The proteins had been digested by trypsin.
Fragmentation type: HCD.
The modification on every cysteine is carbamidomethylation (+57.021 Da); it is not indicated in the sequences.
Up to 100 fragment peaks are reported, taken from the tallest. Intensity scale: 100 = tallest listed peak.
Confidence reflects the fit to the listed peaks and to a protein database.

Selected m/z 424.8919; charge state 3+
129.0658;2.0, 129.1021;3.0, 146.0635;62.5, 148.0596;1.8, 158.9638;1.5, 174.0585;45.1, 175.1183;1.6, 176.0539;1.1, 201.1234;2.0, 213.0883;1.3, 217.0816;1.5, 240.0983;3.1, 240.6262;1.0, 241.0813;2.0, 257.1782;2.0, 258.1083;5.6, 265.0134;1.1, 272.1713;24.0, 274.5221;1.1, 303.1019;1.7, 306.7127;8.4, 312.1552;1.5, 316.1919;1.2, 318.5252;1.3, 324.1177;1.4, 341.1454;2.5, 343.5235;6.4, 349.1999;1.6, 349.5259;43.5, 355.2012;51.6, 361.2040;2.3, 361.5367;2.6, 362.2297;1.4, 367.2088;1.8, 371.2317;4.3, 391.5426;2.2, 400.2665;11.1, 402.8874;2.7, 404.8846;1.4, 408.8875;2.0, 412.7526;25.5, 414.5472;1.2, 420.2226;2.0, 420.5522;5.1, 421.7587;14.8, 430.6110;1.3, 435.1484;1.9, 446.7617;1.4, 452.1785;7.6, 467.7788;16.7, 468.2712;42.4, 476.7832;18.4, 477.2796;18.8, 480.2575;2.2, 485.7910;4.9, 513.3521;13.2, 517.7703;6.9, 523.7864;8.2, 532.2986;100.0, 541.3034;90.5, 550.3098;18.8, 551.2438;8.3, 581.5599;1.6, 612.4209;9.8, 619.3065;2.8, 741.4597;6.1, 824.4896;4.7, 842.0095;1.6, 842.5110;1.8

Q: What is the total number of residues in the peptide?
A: It contains 10 residues.

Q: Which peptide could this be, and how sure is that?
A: (+42.01)-MEQTEVLKPR
Chance of being right: 99%

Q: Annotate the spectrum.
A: 146.0635 = a1, 174.0585 = b1, 175.1183 = y1, 240.0983 = internal EQ-H2O, 257.1782 = y4++, 258.1083 = internal EQ, 272.1713 = y2, 303.1019 = b2, 306.7127 = y5++, 362.2297 = y6-H2O++, 367.2088 = y9+++, 371.2317 = y6++, 400.2665 = y3, 412.7526 = y7-H2O++, 421.7587 = y7++, 476.7832 = y8-H2O++, 477.2796 = y8-NH3++, 485.7910 = y8++, 513.3521 = y4, 541.3034 = y9-H2O++, 550.3098 = y9++, 612.4209 = y5, 741.4597 = y6, 824.4896 = y7-H2O, 842.5110 = y7